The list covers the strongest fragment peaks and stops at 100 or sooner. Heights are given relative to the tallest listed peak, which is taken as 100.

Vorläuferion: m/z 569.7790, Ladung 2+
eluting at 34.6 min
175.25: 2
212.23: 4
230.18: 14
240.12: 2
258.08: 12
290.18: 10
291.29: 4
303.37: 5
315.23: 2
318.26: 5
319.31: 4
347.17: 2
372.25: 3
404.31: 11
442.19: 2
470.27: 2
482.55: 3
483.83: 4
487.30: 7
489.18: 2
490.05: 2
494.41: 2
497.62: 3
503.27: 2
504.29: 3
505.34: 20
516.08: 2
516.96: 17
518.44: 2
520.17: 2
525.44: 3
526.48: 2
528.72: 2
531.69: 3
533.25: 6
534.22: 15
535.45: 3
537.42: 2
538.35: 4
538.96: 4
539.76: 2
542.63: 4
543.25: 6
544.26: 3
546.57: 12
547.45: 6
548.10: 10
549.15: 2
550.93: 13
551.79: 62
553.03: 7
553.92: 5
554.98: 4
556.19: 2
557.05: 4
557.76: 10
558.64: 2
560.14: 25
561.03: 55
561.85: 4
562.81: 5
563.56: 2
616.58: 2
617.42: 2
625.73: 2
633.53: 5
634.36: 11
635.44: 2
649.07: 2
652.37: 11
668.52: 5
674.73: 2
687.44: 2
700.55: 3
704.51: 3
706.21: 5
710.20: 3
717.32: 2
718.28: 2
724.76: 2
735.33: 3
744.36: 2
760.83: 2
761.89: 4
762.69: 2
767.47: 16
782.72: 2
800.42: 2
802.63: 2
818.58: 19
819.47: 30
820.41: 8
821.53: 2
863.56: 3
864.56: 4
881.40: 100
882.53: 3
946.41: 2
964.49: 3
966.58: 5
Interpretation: [+57.0215]-SLNDFTTQR
P(correct): 55%
Annotated peaks:
- 175.25: y1 +R
- 303.37: y2 +Q
- 404.31: y3 +T
- 505.34: y4 +T
- 652.37: y5 +F
- 767.47: y6 +D
- 881.40: y7 +N
- 258.08: b2 +[+57.0215]-SL
- 372.25: b3 +N
- 634.36: b5 +DF
- 735.33: b6 +T
- 964.49: b8 +TQ
- 863.56: y7-18
- 240.12: b2-18
- 617.42: b5-17
- 717.32: b6-18
- 818.58: b7-18
- 819.47: b7-17
- 230.18: a2
- 561.03: parent-18^2
- 820.41: b7-17 13C
- 882.53: y7 13C

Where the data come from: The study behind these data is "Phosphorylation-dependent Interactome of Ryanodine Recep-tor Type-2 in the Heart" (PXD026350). The sample material stems from Mus musculus. The sample: material: heart ventricle lysate; treatment: no antibody (beads only). The proteins had been digested by trypsin. MS instrument: LTQ Orbitrap Discovery | fragmentation: CID. Low-resolution MS/MS; allow 0.5 m/z on fragment masses.